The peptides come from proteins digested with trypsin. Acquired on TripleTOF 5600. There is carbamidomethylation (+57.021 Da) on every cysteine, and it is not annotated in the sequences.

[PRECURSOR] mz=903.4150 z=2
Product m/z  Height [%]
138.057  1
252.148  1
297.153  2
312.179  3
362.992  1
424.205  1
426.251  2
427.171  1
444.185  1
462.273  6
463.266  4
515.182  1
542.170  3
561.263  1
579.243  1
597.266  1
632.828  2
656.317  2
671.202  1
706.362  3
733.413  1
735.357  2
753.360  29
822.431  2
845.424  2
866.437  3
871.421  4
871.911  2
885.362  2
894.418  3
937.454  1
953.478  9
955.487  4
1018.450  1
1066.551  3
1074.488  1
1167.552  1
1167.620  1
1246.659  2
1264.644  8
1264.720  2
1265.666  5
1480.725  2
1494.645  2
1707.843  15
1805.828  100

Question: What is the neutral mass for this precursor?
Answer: 1804.815 Da, found by subtracting 1.00728 from the m/z and multiplying the difference by 2.

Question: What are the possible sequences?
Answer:
#1 LNS(+79.97)M(+15.99)PTLSIPSAGEHR [0.99]

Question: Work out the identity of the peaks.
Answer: [(297.153, "b3-H3PO4"), (312.179, "y2"), (444.185, "b4-H3PO4"), (542.170, "b4"), (632.828, "y12^2"), (656.317, "y6"), (706.362, "y13^2"), (735.357, "y7-H2O"), (753.360, "y7"), (866.437, "y8"), (894.418, "p-H2O^2"), (953.478, "y9"), (955.487, "b9-H3PO4"), (1066.551, "y10"), (1167.620, "y11"), (1246.659, "y12-H2O"), (1264.644, "y12"), (1480.725, "y14-H3PO4"), (1494.645, "b14"), (1805.828, "p")]

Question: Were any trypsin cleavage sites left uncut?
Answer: It has none.

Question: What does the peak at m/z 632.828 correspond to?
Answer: That peak, m/z 632.828, is y12^2: the last 12 residues (PTLSIPSAGEHR), charge 2+.

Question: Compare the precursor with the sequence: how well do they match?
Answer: The error is -1.4 ppm relative to the theoretical m/z of 903.4162.